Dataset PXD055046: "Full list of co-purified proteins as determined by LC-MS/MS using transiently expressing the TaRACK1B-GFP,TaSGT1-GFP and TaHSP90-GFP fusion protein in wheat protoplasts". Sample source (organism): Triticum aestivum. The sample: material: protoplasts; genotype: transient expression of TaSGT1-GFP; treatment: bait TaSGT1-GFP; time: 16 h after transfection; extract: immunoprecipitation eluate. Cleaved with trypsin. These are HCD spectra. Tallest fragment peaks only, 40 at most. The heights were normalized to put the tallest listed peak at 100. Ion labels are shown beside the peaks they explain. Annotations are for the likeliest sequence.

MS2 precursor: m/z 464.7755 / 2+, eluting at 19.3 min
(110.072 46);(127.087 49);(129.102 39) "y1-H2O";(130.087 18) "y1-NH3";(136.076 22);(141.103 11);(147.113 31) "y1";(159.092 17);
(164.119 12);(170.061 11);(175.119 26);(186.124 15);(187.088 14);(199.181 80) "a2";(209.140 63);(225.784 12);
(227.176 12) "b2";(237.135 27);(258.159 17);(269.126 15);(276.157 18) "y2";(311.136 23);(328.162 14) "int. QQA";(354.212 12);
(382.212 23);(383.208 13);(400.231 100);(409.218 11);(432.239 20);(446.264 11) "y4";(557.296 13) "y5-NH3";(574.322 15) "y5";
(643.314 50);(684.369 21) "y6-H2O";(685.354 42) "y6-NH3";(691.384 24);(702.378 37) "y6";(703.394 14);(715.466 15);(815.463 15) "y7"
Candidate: IIQQAVEK
Probability: 98%
Elemental formula: C41H73N11O13; Monoisotopic mass: 927.5389 Da; Precursor error: -2.7 ppm; Bonds covered: 6 of 7; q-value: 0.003; Order not shown by the fragments: A5-V6